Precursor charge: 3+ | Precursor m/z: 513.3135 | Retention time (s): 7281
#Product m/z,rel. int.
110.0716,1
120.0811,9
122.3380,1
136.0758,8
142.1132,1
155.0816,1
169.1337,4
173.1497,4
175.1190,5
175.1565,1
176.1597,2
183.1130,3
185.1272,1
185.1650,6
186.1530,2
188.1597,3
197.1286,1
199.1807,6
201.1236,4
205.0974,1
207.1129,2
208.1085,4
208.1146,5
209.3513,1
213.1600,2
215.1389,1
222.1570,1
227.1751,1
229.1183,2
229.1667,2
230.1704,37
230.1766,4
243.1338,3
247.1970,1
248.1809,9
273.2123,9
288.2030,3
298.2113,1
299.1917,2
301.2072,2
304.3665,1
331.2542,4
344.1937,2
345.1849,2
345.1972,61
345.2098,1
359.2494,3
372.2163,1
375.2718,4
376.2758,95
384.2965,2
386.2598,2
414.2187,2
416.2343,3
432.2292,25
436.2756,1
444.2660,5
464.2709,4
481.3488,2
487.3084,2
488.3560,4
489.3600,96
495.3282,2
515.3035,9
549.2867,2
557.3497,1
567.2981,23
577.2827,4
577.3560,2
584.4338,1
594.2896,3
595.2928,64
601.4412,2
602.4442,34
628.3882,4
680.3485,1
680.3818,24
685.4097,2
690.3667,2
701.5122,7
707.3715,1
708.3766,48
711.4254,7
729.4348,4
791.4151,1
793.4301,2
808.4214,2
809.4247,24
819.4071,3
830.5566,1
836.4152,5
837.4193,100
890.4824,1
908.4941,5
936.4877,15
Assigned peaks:
y1 +K(tmt): 376.2758
y2 +L: 489.3600
y3 +L: 602.4442
y4 +V: 701.5122
y5 +E: 830.5566
b1 +(tmt)-N(deam): 345.1972
b2 +S: 432.2292
b3 +Y: 595.2928
b4 +L: 708.3766
b5 +E: 837.4193
b6 +V: 936.4877
y1-NH3: 359.2494
y3-H2O: 584.4338
b2-H2O: 414.2187
b3-H2O: 577.2827
b4-H2O: 690.3667
b5-H2O: 819.4071
a3: 567.2981
a4: 680.3818
a5: 809.4247
a6: 908.4941
int. VL-CO: 185.1650
int. LL-CO: 199.1807
int. EV-CO: 201.1236
int. VL: 213.1600
int. LE-CO: 215.1389
int. LL: 227.1751
int. EV: 229.1183
int. LE: 243.1338
imm. Y: 136.0758
intact tag: 230.1704
Best hit: (tmt)-N(deam)SYLEVLLK(tmt) (0.99)
Formula: C66[13C]8H122N12[15N]2O20; Calculated mass: 1536.9169 Da; Matched intensity: 80%; Bond coverage: 8 of 8; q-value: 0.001; Protein: Protein disulfide-isomerase A6 (PDIA6, Q15084); Species: Homo sapiens; Precursor neutral mass: 1536.919 Da

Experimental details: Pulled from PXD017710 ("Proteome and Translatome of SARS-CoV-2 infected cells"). The sample derives from Homo sapiens. The sample: run type: fraction series; material: cells; fraction: 5. The sample was digested using trypsin. Tandem mass spectra were obtained on Q Exactive HF by means of HCD fragmentation.